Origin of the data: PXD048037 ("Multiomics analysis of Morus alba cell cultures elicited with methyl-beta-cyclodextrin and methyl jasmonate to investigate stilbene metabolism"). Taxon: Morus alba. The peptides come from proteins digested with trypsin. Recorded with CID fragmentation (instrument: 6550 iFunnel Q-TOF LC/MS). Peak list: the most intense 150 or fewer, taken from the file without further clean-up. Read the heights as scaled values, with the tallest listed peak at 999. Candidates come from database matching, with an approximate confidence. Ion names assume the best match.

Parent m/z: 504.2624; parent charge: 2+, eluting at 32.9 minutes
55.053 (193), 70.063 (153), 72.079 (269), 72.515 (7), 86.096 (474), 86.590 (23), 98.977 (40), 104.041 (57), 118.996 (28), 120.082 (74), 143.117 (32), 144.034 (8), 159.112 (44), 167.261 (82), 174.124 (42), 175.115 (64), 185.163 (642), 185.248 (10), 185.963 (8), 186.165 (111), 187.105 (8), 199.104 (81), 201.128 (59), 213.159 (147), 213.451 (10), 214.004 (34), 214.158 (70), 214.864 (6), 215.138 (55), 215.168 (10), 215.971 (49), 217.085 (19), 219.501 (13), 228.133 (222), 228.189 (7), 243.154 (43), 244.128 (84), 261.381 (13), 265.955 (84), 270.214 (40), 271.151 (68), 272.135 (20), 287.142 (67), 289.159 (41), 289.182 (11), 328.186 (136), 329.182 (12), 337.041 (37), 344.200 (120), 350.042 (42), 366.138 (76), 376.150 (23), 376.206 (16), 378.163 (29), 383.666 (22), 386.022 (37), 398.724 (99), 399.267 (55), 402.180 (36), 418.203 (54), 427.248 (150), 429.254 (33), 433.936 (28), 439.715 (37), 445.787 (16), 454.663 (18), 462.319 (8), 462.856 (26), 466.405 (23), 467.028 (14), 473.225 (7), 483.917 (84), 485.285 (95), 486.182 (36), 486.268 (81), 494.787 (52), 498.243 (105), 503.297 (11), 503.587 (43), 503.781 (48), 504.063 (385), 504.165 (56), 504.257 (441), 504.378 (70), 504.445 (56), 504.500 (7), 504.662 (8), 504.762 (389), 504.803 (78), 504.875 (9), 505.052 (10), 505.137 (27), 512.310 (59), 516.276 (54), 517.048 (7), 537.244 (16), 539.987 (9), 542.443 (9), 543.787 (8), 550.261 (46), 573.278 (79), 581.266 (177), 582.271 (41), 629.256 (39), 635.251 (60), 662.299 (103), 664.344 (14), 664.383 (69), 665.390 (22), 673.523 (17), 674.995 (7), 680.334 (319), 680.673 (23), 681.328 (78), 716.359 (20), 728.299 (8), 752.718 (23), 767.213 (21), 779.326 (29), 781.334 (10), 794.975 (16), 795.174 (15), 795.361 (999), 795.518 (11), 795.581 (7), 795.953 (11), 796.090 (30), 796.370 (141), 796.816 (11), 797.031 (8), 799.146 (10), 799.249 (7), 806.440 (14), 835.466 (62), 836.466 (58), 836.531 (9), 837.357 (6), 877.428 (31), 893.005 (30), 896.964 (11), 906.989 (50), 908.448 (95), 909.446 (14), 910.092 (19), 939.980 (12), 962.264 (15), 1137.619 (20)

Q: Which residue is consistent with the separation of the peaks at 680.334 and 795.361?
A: The difference is 115.027, which corresponds to aspartate (D), residue mass 115.027.

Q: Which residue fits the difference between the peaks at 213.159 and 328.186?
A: The gap is 115.027, which matches aspartate (D), residue mass 115.027.

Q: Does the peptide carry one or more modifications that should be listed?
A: No, nothing to report.

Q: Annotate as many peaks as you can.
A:
y6+: 795.36
a2+: 185.16
imm(L/I): 86.10
precursor++: 504.26
y5+: 680.33
imm(V): 72.08
y4+: 581.27
b2+: 213.16
b3+: 328.19
a2+ isotope: 186.17
y7+: 908.45
y2-H2O+: 271.15
y3+: 418.20
y2+: 289.16
y4+ isotope: 582.27
DVY internal: 378.16
y2-NH3+: 272.14
y7+ isotope: 909.45

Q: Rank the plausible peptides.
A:
1) VLDVYENR - 0.99

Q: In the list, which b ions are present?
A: b2 and b3.

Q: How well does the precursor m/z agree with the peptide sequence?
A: Using the theoretical m/z of 504.2615, one obtains an error of +1.9 ppm.

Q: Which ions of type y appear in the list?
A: y2, y3, y4, y5, y6 and y7.

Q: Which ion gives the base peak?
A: m/z: 795.361 | Ion: y6+ | Description: the last 6 residues (DVYENR), charge 1+